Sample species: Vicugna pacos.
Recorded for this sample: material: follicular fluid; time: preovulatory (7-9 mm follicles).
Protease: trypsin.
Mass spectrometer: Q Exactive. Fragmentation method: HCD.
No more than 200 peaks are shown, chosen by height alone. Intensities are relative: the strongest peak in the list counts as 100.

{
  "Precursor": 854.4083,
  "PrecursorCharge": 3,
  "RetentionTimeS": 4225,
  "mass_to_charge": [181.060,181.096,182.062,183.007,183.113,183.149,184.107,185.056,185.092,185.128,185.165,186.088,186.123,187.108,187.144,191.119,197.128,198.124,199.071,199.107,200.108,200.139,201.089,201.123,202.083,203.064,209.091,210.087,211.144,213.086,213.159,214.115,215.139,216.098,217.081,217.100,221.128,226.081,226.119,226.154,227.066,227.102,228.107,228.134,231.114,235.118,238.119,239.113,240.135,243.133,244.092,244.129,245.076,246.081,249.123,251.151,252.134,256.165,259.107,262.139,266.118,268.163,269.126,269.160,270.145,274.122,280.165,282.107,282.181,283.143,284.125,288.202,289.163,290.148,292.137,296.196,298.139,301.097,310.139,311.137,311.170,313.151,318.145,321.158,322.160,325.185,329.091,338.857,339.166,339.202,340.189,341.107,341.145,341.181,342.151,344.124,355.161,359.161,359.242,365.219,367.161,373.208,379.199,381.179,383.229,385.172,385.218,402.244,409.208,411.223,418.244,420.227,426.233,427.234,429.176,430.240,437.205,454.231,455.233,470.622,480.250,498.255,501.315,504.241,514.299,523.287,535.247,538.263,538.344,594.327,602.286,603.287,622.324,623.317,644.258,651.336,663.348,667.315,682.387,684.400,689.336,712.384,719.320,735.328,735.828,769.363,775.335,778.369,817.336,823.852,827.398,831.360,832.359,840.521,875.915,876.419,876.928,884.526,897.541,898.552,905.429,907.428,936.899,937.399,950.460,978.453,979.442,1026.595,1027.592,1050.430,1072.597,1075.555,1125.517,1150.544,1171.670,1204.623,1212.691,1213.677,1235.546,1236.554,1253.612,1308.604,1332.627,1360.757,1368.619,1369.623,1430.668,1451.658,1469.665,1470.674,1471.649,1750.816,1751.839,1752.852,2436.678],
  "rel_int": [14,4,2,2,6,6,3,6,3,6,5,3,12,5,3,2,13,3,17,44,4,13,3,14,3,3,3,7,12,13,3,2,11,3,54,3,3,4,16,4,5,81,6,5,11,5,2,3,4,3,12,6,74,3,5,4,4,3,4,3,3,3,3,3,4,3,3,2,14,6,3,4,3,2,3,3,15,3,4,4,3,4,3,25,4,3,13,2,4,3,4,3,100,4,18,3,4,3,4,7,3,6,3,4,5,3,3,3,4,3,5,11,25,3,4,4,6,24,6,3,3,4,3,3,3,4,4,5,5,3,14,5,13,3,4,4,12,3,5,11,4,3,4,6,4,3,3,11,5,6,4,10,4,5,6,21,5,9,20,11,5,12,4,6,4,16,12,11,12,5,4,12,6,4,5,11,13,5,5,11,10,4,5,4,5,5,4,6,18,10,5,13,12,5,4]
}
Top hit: DEIPENLPAITDQFAEDKDVC[+71.0371]K
P(correct): 0.75
Assigned peaks: 341.145 is internal PEN | 245.076 is b(2) | 217.081 is a(2) | 321.158 is y(2) | 454.231 is internal IPEN | 342.151 is internal PEN iso1 | 1469.665 is y(12) | 978.453 is y(8) | 282.181 is internal LPA | 1750.816 is y(15) | 663.348 is y(5) | 907.428 is y(7) | 420.227 is y(3) | 778.369 is y(6) | 1236.554 is y(10)-NH3 | 1470.674 is y(12) iso1 | 1125.517 is y(9) | 1451.658 is y(12)-H2O | 735.328 is y(12)++ | 875.915 is y(15)++ | 455.233 is internal IPEN iso1 | 437.205 is b(4)-H2O | 383.229 is internal PAIT | 1368.619 is y(11) | 227.066 is b(2)-H2O | 1369.623 is y(11) iso1 | 1150.544 is y(20)-NH3++ | 535.247 is y(4) | 498.255 is internal PAITD | 322.160 is y(2) iso1 | 827.398 is y(14)++ | 381.179 is y(6)-NH3++ | 735.828 is y(12)++ iso1 | 246.081 is b(2) iso1 | 325.185 is internal NLP